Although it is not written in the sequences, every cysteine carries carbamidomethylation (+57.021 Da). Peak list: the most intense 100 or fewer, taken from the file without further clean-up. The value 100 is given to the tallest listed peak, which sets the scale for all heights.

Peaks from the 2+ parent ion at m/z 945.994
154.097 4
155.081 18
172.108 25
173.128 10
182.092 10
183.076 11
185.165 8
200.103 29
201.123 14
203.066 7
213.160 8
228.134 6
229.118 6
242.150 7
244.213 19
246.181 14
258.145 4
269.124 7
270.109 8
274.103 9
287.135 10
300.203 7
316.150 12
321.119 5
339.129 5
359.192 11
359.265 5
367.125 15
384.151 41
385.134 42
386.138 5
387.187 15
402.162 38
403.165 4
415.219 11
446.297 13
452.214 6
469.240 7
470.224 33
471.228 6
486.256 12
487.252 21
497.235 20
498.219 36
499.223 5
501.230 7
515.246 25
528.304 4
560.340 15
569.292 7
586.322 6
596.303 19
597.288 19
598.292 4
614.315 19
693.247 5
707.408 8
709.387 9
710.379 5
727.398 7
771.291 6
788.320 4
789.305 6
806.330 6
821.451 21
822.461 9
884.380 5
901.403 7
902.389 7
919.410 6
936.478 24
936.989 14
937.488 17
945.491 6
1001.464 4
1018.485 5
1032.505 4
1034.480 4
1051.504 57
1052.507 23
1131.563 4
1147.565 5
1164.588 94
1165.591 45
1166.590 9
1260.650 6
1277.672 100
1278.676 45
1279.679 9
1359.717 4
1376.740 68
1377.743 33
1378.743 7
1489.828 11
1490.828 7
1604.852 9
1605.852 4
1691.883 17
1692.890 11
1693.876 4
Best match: QASDIVILDDNFNSIVK [0.99]
Modifications: none | Formula: C83H135N21O29 | Calculated monoisotopic mass: 1889.9735 Da | Intensity explained: 81% | Bonds covered: 14 of 16 | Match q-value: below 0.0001 | Protein: Calcium-transporting ATPase (EHI_030830, C4M1F1) | Position in protein: 746-762 | Taxon: Entamoeba histolytica | Residues the ladder does not order: Q1-A2, V16-K17
Peaks accounted for: a2 172.108; int. SI-CO 173.128; b2-H2O 182.092; b2-NH3 183.076; int. IV-CO 185.165; b2 200.103; int. SI 201.123; int. SD 203.066; int. IV 213.160; int. DI 229.118; y2 246.181; b3-H2O 269.124; b3-NH3 270.109; int. ASD 274.103; b3 287.135; int. SDI 316.150; y3 359.265; b4-H2O 384.151; b4-NH3 385.134; b4-NH3 isotope 386.138; int. ASDI 387.187; b4 402.162; b4 isotope 403.165; int. SDIV 415.219; y4 446.297; a5 487.252; b5-H2O 497.235; b5-NH3 498.219; b5-NH3 isotope 499.223; b5 515.246; y5 560.340; a6 586.322; b6-H2O 596.303; b6-NH3 597.288; b6-NH3 isotope 598.292; b6 614.315; y6 707.408; b7-H2O 709.387; b7 727.398; y7 821.451; y7 isotope 822.461; y8 936.478; y8 isotope 937.488; y9-NH3 1034.480; y9 1051.504; y9 isotope 1052.507; y10-NH3 1147.565; y10 1164.588; y10 isotope 1165.591; y10 2nd isotope 1166.590; y11-NH3 1260.650; y11 1277.672; y11 isotope 1278.676; y11 2nd isotope 1279.679; y12-NH3 1359.717; y12 1376.740; y12 isotope 1377.743; y12 2nd isotope 1378.743; y13 1489.828; y13 isotope 1490.828; y14 1604.852; y14 isotope 1605.852; y15 1691.883; y15 isotope 1692.890

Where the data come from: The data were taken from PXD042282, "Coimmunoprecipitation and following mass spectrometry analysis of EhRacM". Material from Entamoeba histolytica HM-1:IMSS was analysed. Experimental condition: strain: HM-1:IMSS; material: trophozoites; genotype: empty vector (pEhEx-HA mock); treatment: DSP crosslinking; medium: BIS medium; extract: anti-HA co-immunoprecipitation eluate. Proteolytic enzyme: trypsin. Source instrument: Orbitrap Fusion Lumos.